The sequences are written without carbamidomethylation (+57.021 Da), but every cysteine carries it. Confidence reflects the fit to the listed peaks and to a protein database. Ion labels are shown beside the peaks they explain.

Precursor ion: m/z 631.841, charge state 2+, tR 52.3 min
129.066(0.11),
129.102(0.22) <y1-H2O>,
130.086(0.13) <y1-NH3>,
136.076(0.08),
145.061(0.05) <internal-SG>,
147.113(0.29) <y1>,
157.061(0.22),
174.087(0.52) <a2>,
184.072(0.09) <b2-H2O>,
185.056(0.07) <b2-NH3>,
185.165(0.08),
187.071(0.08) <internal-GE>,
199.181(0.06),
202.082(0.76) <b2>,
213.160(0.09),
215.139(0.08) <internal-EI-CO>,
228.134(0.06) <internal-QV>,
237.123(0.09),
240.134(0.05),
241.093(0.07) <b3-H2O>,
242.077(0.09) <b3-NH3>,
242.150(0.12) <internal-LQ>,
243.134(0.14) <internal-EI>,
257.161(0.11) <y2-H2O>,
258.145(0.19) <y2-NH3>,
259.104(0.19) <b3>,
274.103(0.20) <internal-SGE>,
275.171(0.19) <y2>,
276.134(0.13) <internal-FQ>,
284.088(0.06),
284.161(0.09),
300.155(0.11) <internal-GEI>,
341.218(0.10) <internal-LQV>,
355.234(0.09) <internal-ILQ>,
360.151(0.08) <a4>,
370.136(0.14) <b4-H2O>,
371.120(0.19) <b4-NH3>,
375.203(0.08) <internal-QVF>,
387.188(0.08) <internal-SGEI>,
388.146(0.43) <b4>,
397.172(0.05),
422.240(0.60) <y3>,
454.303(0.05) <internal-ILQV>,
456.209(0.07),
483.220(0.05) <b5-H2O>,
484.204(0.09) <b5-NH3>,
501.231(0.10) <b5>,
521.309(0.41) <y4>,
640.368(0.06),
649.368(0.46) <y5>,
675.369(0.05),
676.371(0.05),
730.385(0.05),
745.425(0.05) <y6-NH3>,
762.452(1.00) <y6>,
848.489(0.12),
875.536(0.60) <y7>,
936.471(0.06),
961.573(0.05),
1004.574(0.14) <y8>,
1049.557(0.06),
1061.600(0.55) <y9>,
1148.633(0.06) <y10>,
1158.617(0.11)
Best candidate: NSGEILQVFQK (confidence 0.99)
Modified residues: none
Monoisotopic mass: 1261.6667 Da
Share of listed intensity explained: 85%
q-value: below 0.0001
Source protein: Protein GrpE (grpE, A0AA86DZU0)
Protein positions: 160-170
Neutral mass: 1261.667 Da
Residues the ladder does not order: none

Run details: Species in the dataset: Sulfurospirillum multivorans and Sulfurospirillum cavolei NBRC 109482. Sample details: material: cells; extract: crude extract, short SDS gel cleanup. Digest: trypsin. The spectra come from Orbitrap Fusion, and fragmentation was by HCD.